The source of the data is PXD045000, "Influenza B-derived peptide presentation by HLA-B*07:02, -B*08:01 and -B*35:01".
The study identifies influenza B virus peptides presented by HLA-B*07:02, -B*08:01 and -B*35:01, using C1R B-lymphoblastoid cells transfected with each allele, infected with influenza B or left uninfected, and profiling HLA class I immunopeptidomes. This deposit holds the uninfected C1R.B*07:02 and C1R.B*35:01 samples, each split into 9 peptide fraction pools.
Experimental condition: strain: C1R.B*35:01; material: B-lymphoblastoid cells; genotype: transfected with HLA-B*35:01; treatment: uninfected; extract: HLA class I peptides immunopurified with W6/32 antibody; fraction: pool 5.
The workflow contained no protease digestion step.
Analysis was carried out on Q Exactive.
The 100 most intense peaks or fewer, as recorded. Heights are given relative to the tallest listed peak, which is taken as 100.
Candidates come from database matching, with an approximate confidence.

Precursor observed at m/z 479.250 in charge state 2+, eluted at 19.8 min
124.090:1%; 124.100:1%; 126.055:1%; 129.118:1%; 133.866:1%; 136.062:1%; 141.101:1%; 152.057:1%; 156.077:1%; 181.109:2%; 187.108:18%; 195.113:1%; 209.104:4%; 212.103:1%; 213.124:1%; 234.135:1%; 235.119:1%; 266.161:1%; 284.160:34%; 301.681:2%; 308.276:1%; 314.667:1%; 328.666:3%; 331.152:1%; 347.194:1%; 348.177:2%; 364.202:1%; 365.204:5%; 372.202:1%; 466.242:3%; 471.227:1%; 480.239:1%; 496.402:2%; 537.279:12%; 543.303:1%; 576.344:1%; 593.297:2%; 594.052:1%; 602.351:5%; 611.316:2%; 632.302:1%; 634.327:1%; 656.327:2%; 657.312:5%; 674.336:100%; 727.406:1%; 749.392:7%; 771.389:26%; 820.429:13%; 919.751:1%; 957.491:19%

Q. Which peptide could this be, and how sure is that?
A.
1. HARPPDPPA (0.99)

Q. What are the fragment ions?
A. 674.336 [b6], 284.160 [y3], 771.389 [b7], 957.491 [precursor], 187.108 [y2], 820.429 [y8], 749.392 [y7], 365.204 [b3], 657.312 [b6-NH3], 209.104 [b2], 466.242 [int. RPPD], 328.666 [b6-H2O(2+)], 348.177 [b3-NH3], 593.297 [y6], 656.327 [b6-H2O], 181.109 [a2], 347.194 [b3-H2O], 195.113 [int. PP]

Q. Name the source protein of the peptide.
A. Cdc42-interacting protein 4 (TRIP10, Q15642), residues 486 to 494.